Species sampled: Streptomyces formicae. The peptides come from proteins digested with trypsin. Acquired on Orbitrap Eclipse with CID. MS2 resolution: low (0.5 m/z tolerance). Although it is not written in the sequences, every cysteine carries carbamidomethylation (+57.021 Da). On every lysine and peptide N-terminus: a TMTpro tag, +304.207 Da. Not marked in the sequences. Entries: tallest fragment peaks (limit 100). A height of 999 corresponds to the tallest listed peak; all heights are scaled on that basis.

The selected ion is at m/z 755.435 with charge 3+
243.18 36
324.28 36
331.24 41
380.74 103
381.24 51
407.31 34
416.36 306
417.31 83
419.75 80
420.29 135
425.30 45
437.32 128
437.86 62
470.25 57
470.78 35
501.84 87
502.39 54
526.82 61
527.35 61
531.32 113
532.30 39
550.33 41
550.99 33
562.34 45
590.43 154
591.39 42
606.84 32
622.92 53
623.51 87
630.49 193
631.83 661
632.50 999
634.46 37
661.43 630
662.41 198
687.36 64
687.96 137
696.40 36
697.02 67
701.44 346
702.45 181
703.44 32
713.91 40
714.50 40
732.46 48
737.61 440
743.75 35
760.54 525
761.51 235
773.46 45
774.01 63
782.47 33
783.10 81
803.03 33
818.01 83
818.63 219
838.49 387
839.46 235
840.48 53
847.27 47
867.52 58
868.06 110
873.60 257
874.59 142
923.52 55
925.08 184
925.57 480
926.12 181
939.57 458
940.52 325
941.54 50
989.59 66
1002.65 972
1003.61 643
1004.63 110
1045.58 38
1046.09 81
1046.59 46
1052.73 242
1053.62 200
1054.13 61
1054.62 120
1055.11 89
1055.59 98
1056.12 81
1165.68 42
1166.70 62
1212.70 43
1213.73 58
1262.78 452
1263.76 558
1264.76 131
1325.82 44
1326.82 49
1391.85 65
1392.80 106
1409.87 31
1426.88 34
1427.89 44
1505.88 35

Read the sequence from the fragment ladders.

Precursor (3+) at m/z 755.435: neutral mass 2263.283 Da.

The y-ion series, read from the C-terminus, with a start of 19.018 (water plus a proton):
y 416.36: +397.34 = unidentified residues
y 531.32: +114.96 = D
y 630.49: +99.17 = V
y 701.44: +70.95 = A
y 838.49: +137.05 = H
y 939.57: +101.08 = T
y 1052.73: +113.16 = L/I
y 1165.68: +112.95 = L/I
y 1262.78: +97.10 = P
y 1391.85: +129.07 = E
Spacing between the final y ion and MH+: 872.44 = unidentified residues

For the b series, read from the N-terminus and start from a proton (1.007):
b1 420.29: +419.28 = D with the terminal +304.21
b3 590.43: +170.14 = a gap that could be A + V, or G + L/I
b4 661.43: +71.00 = A
b5 760.54: +99.11 = V
b6 873.60: +113.06 = L/I
b7 1002.65: +129.05 = E
b9 1212.70: +210.05 = a gap that could be L/I + P
b10 1325.82: +113.12 = L/I
b11 1426.88: +101.06 = T

Putting the steps together: D<gap 170.14>AVLEPLLTHAVD<gap 397.34>. This is not a full sequence. L = Leu or Ile.

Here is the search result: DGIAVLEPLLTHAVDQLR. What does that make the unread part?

170.14 Da is GI, whose residues add up to 170.106.
397.34 Da is QLR, whose residues add up to 397.244.
Total: 2263.286 Da calculated, 2263.283 Da from the precursor.

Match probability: 99%
Peak identities:
416.36: y3
417.31: y3 13C
419.75: y7^2
420.29: b1
437.32: b6^2
501.84: b7^2
526.82: y9^2
531.32: y4
532.30: y4 13C
562.34: a3
590.43: b3
591.39: b3 13C
630.49: y5
631.83: y11^2
661.43: b4
662.41: b4 13C
696.40: y12^2
701.44: y6
702.45: y6 13C
760.54: b5
761.51: b5 13C
782.47: b12^2
818.01: b13^2
838.49: y7
839.46: y7 13C
867.52: b14^2
873.60: b6
874.59: b6 13C
925.08: b15^2
939.57: y8
940.52: y8 13C
1002.65: b7
1003.61: b7 13C
1045.58: b17^2
1052.73: y9
1053.62: y9 13C
1165.68: y10
1212.70: b9
1262.78: y11
1325.82: b10
1391.85: y12
1426.88: b11